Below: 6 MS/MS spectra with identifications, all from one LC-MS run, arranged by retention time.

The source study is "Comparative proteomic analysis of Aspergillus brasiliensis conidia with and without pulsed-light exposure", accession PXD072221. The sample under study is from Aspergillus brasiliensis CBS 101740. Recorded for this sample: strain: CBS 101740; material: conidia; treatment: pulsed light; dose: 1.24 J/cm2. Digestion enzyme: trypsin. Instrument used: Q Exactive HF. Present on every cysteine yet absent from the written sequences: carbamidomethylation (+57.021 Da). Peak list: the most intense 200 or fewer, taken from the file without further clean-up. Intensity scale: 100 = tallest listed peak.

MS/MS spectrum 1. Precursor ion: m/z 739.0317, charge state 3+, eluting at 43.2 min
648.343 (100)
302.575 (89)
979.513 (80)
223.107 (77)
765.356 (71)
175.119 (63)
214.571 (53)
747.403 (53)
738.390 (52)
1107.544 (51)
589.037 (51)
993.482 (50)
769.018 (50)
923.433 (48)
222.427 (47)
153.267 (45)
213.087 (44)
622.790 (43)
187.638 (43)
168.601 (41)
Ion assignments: {"175.119": "y1+", "622.790": "y10++", "648.343": "y5+", "747.403": "y6+", "765.356": "y13++", "993.482": "y8+", "1107.544": "y9+"}
Sequences that fit: {"KLEDLSPSTHNMDVPNVYR": 0.90}

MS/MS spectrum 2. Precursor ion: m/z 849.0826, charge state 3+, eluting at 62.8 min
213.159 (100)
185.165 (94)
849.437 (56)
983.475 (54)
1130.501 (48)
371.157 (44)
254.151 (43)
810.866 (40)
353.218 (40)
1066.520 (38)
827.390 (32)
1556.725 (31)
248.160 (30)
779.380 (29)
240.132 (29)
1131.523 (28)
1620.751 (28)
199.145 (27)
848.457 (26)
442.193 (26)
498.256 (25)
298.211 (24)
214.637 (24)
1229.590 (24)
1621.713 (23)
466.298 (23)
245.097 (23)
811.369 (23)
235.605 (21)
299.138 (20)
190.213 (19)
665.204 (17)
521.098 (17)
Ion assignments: {"185.165": "a2+", "213.159": "b2+", "245.097": "int PM(ox)", "248.160": "y2+", "371.157": "int PSAD", "442.193": "int PSADA", "466.298": "b5-H2O+", "498.256": "y4+", "810.866": "y14++", "811.369": "y14++ isotope", "827.390": "y7+", "983.475": "y9+", "1066.520": "y10-CH4SO+", "1130.501": "y10+", "1229.590": "y11+", "1620.751": "y14+"}
Sequences that fit: {"VIISAPSADAPM(ox)FVM(ox)GVNNTSYTK": 0.90}

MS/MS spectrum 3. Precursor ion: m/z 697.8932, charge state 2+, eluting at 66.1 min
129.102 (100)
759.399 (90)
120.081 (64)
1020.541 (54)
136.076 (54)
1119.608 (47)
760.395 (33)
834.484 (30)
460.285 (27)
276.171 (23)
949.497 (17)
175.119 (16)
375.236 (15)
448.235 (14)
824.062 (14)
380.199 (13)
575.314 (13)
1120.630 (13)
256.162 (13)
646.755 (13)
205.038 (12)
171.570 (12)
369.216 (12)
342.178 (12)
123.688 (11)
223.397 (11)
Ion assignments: {"120.081": "immonium F", "175.119": "y1+", "256.162": "int LAA", "276.171": "b2+", "375.236": "b3+", "834.484": "y8+", "949.497": "y9+", "1020.541": "y10+", "1119.608": "y11+"}
Sequences that fit: {"FKVADISLAAFGR": 0.90}

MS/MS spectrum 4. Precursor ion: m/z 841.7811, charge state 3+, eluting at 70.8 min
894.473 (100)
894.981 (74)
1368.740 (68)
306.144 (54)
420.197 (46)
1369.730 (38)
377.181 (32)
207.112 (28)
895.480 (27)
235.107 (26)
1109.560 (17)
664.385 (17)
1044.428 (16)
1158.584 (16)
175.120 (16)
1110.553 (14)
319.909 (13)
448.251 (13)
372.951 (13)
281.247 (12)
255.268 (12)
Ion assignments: {"175.120": "y1+", "207.112": "a2+", "235.107": "b2+", "306.144": "b3+", "377.181": "b4+", "420.197": "int PGGHA", "894.473": "y18++", "894.981": "y18++ isotope", "895.480": "y18++ 2nd isotope", "1368.740": "y13+"}
Sequences that fit: {"SFAAVFIPGGHAPLVDLGGDKELGR": 0.90}

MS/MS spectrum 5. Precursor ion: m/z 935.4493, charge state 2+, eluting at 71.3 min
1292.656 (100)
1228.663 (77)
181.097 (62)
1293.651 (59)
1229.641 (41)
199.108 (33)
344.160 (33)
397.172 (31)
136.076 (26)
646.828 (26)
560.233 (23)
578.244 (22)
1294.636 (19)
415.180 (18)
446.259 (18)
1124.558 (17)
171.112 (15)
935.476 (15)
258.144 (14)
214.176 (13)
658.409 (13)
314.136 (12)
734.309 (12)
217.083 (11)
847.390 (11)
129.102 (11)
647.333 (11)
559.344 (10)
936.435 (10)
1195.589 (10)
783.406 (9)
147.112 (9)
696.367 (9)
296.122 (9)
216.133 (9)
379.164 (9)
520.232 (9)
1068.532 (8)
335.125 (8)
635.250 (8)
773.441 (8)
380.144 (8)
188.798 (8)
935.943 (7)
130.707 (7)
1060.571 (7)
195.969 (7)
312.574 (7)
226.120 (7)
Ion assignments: {"129.102": "y1-H2O+", "136.076": "immonium Y", "147.112": "y1+", "171.112": "int IG", "181.097": "int PT-H2O", "199.108": "int PT", "217.083": "b2+", "226.120": "int PAG", "258.144": "y2-H2O+", "296.122": "b3-H2O+", "314.136": "b3+", "397.172": "b4-H2O+", "415.180": "b4+", "446.259": "y4+", "559.344": "y5+", "560.233": "b5-H2O+", "578.244": "b5+", "635.250": "int PAGFM(ox)D", "646.828": "y12++", "647.333": "y12++ isotope", "658.409": "y6+", "773.441": "y7+", "1124.558": "y10+", "1195.589": "y11+", "1292.656": "y12+", "1293.651": "y12+ isotope"}
Sequences that fit: {"TDPTYPAGFM(ox)DVIGIEK": 0.99}

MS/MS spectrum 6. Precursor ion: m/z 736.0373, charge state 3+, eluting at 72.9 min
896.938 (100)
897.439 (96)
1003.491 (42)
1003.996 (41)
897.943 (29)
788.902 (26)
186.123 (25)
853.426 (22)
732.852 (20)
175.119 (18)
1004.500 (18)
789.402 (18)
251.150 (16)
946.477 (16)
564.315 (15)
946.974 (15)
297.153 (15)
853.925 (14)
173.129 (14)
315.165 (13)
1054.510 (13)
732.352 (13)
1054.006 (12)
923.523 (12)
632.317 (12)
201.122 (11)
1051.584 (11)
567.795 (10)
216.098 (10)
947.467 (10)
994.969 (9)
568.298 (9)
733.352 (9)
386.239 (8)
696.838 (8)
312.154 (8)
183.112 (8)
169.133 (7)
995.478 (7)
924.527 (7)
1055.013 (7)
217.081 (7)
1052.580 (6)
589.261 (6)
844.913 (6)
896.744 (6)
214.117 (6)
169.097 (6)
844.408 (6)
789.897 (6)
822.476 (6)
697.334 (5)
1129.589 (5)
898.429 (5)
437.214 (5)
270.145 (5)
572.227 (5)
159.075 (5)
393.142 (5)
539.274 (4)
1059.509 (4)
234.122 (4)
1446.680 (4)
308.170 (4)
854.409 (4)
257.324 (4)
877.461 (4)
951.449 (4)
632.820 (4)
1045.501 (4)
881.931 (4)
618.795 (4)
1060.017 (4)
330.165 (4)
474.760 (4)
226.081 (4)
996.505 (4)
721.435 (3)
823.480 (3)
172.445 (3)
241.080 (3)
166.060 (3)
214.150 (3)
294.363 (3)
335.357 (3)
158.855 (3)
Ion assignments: {"173.129": "a2+", "175.119": "y1+", "183.112": "b2-H2O+", "186.123": "int NV-CO", "201.122": "b2+", "214.117": "int NV", "216.098": "int TN", "217.081": "int SE", "297.153": "b3-H2O+", "312.154": "int SEL-H2O", "315.165": "b3+", "330.165": "int SEL", "474.760": "y7++", "564.315": "y4+", "567.795": "y9++", "568.298": "y9++ isotope", "632.317": "y10++", "632.820": "y10++ isotope", "696.838": "y11++", "697.334": "y11++ isotope", "732.352": "y12++", "732.852": "y12++ isotope", "733.352": "y12++ 2nd isotope", "788.902": "y13++", "789.402": "y13++ isotope", "789.897": "y13++ 2nd isotope", "844.408": "y14-H2O++", "844.913": "y14-H2O++ isotope", "853.426": "y14++", "853.925": "y14++ isotope", "896.938": "y15++", "897.439": "y15++ isotope", "897.943": "y15++ 2nd isotope", "946.477": "y16++", "946.974": "y16++ isotope", "947.467": "y16++ 2nd isotope", "994.969": "y17-NH3++", "995.478": "y17-NH3++ isotope", "1003.491": "y17++", "1003.996": "y17++ isotope", "1004.500": "y17++ 2nd isotope", "1045.501": "y18-NH3++", "1054.006": "y18++", "1054.510": "y18++ isotope", "1055.013": "y18++ 2nd isotope", "1446.680": "y12-NH3+"}
Sequences that fit: {"VTNVSELAEEGELRDLFER": 0.99}